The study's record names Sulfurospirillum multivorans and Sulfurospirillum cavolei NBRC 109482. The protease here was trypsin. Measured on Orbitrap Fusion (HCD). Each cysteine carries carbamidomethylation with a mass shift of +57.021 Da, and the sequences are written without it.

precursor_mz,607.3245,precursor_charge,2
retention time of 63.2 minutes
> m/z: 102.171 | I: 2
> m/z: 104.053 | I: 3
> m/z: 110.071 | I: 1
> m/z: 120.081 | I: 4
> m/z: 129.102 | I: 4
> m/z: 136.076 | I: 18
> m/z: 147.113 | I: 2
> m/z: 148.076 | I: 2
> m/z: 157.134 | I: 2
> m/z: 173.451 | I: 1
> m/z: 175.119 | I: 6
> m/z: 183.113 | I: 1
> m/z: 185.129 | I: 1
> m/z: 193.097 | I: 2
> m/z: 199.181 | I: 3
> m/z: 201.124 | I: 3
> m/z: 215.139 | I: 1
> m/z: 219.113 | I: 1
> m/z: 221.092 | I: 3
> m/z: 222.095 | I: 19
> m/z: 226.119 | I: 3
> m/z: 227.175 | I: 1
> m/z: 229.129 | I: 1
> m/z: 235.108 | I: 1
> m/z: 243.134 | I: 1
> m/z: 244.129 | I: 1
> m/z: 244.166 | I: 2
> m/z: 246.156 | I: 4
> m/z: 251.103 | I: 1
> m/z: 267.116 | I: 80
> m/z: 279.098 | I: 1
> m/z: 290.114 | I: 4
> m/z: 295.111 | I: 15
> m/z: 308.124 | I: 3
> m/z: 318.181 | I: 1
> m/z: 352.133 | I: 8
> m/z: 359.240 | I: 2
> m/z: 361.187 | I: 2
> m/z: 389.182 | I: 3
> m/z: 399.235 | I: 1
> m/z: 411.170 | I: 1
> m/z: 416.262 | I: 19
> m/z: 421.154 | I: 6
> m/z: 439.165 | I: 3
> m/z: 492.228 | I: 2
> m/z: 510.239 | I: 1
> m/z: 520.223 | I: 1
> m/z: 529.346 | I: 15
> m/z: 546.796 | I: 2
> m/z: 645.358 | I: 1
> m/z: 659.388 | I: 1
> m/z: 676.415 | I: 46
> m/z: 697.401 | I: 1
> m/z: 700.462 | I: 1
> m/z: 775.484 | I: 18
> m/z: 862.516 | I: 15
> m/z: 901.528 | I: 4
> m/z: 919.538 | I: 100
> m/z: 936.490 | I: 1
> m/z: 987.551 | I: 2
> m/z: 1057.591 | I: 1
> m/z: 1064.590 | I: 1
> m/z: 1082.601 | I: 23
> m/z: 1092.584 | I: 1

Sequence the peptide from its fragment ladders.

The uncharged mass of the precursor at m/z 607.3245 (2+) is 1212.634 Da.

y series, read from the C-terminus, starting from water plus a proton (19.018):
y1 175.119: +156.101 = R
y2 246.156: +71.037 = A
y3 359.240: +113.084 = L/I
y4 416.262: +57.022 = G
y5 529.346: +113.084 = L/I
y6 676.415: +147.069 = F
y7 775.484: +99.069 = V
y8 862.516: +87.032 = S
y9 919.538: +57.022 = G
y10 1082.601: +163.063 = Y
How far from the last y ion to MH+? 131.04 = M

Take a proton (1.007) as the start and read the b series from the N-terminus:
b2 295.111: +294.104 = a gap that fits F + M(+15.99), or M + Y (order open)
b3 352.133: +57.022 = G
b4 439.165: +87.032 = S

The matched sequence, MYGSVFLGIAR, has a theoretical mass of 1212.633 Da. The steps do not tell L from I, so the letters chosen there are not shown by the ladders.

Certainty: confident, 99%
What each peak is: y1 +R 175.119, y2 +A 246.156, y3 +I 359.240, y4 +G 416.262, y5 +L 529.346, y6 +F 676.415, y7 +V 775.484, y8 +S 862.516, y9 +G 919.538, y10 +Y 1082.601, b2 +MY 295.111, b3 +G 352.133, b4 +S 439.165, y2-NH3 229.129, y4-NH3 399.235, y6-NH3 659.388, y9-H2O 901.528, y10-H2O 1064.590, b4-H2O 421.154, b5-H2O 520.223, a2 267.116, a4 411.170, IA-CO internal 157.134, IA internal 185.129, YG-CO internal 193.097, YG internal 221.092, GSV-H2O internal 226.119, GSV internal 244.129, YGS-H2O internal 290.114, YGS internal 308.124, FLG internal 318.181, imm. M 104.053, imm. F 120.081, imm. Y 136.076